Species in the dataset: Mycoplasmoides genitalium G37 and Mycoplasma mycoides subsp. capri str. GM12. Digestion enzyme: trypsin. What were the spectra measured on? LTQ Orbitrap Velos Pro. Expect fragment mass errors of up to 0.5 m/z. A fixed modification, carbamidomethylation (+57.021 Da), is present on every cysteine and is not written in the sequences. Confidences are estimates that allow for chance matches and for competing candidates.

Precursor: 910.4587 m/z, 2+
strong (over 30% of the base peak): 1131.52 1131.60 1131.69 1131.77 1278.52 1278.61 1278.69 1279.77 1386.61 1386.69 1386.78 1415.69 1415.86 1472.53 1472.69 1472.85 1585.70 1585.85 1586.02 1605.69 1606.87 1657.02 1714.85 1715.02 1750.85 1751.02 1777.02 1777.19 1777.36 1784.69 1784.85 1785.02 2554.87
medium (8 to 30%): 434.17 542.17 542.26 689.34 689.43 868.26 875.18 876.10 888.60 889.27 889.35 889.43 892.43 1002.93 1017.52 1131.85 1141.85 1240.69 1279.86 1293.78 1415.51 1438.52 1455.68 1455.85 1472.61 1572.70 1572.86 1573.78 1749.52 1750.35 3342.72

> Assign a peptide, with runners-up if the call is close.
#1 YAIGHFNINNLEWTK | almost certain, 99%

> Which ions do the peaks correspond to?
y3 at 434.17; b5 at 542.26; b6 at 689.34; a8 at 888.60; y8 at 1017.52; y9 at 1131.60; b11-17 at 1240.69; y10 at 1278.69; y10 13C at 1279.77; b12 at 1386.69; y11 at 1415.69; y12-17 at 1455.85; y12 at 1472.69; b13 at 1572.70; y13 at 1585.85; y14 at 1657.02

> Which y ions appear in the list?
y3, y8, y9, y10, y11, y12, y13 and y14.

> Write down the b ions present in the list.
b5, b6, b12 and b13.

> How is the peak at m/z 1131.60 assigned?
m/z 1131.60 is y9: the last 9 residues (NINNLEWTK), charge 1+.

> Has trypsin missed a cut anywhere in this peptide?
Missed cleavages: none.